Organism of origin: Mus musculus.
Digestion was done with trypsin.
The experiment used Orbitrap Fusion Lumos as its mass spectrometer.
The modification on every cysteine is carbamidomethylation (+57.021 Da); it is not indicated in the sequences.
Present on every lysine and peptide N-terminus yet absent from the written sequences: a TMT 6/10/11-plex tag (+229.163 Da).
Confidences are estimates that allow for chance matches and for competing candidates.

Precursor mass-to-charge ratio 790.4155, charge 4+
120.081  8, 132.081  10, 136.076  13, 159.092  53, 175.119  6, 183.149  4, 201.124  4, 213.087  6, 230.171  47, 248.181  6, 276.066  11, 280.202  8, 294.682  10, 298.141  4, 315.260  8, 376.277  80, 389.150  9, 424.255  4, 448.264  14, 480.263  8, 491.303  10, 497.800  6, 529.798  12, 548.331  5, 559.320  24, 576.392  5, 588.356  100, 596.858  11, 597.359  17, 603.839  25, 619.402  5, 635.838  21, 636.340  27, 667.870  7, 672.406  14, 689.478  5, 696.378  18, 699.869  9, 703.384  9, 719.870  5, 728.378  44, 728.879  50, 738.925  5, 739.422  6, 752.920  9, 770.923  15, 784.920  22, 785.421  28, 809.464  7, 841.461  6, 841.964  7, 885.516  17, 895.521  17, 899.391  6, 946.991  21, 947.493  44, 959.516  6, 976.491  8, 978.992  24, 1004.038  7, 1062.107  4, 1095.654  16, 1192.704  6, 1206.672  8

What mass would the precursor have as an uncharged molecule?
With 1.00728 as the proton mass, (m/z − 1.00728) × 4 = 3157.633 Da.

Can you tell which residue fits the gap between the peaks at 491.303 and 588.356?
A difference of 97.053 is observed; it matches proline (P), residue mass 97.053.

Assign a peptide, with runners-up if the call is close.
IM[Oxidation]RPTDVPDQGLLCDLLWSDPDK (near certain, 99%)

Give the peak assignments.
588.356 y3, 376.277 y1, 159.092 immonium W, 728.879 b11++ isotope, 230.171 whole tag, 728.378 b11++, 785.421 b12++ isotope, 636.340 b9++ isotope, 978.992 b15++, 784.920 b12++, 635.838 b9++, 895.521 b6-CH4SO, 529.798 b7++, 276.066 internal CD, 294.682 y3++, 491.303 y2, 389.150 internal LCD, 703.384 y4, 699.869 b10++, 315.260 a1, 480.263 b6++, 976.491 y6, 1206.672 b9-CH4SO, 841.964 b13++ isotope, 841.461 b13++, 213.087 internal PD, 959.516 b6, 719.870 b11-NH3++

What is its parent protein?
Serine/threonine-protein phosphatase PP1-alpha catalytic subunit (Ppp1ca, P62137), residues 189 to 211; the same sequence is also encoded elsewhere (other genes: 1).

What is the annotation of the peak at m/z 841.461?
The signal at m/z 841.461 corresponds to b13++, namely the first 13 residues (IMRPTDVPDQGLL), charge 2+.

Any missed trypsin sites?
Missed cleavages: none.